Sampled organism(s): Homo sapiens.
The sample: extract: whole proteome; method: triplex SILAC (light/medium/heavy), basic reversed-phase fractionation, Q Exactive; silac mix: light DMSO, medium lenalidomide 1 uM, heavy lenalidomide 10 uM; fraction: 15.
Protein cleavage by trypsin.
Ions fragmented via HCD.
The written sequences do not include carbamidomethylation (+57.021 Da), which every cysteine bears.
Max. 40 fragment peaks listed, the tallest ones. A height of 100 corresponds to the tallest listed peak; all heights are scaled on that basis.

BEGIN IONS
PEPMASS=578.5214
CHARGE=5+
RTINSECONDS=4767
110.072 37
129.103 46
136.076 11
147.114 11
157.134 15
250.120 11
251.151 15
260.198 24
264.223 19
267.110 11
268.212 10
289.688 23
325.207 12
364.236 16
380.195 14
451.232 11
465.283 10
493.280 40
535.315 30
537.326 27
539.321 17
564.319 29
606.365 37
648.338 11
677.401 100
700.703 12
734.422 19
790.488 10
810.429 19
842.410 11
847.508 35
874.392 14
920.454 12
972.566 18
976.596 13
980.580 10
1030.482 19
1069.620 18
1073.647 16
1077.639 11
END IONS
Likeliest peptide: ILHEIALGVNYLHNMTPPLLHHDLK
Chance of being right: 90%
PTMs: none
Formula: C133H210N36O34S
Error: +6.1 ppm
Bond coverage: 11 of 24
Fragment annotation: b6 at 677.401; y1-H2O at 129.103; b4 at 493.280; b5 at 606.365; imm. H at 110.072; b8 at 847.508; y9^2 at 535.315; y2 at 260.198; y8 at 972.566; y9 at 1069.620; b3 at 364.236; LH internal at 251.151; LHE internal at 380.195; HE internal at 267.110; y16^3 at 648.338; HEIA internal at 451.232; y1 at 147.114; imm. Y at 136.076; a4 at 465.283; b7 at 790.488